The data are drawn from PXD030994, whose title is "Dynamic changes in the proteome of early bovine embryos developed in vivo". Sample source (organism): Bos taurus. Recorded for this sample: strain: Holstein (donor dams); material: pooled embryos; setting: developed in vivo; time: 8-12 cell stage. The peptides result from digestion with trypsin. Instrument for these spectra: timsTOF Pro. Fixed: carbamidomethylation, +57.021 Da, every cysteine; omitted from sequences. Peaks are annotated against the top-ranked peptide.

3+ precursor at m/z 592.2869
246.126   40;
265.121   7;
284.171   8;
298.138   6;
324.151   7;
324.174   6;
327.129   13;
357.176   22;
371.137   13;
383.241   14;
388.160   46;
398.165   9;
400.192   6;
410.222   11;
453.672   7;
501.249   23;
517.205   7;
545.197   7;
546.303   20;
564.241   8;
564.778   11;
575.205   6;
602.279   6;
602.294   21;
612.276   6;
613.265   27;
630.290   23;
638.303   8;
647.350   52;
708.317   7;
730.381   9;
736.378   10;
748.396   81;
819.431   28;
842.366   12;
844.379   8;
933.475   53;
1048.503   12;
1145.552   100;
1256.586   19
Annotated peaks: 284.171 (y2 +HK), 383.241 (y3 +V), 546.303 (y4 +Y), 647.350 (y5 +T), 324.174 (y5(2+)), 748.396 (y6 +T), 819.431 (y7 +A), 410.222 (y7(2+)), 933.475 (y8 +N), 1048.503 (y9 +D), 1145.552 (y10 +P), 388.160 (b3 +CIN), 501.249 (b4 +L), 630.290 (b5 +E), 842.366 (b7 +PD), 730.381 (y6-H2O), 1256.586 (y11-H2O), 371.137 (b3-NH3), 612.276 (b5-H2O), 613.265 (b5-NH3), 246.126 (a2), 602.294 (a5), 327.129 (int. PDN), 357.176 (int. NLE), 398.165 (int. PDNA)
Sequences that fit:
  CINLEPDNATTYVHK [0.99]
Modified residues: only the fixed ones
Chemical formula: C76H119N21O26S
Calculated mass: 1773.8356 Da
Explained intensity: 86%
Protein: Mitochondrial import receptor subunit TOM70 (TOMM70, Q08E34)
Order not fixed by the main ion series: C1-N3, H14-K15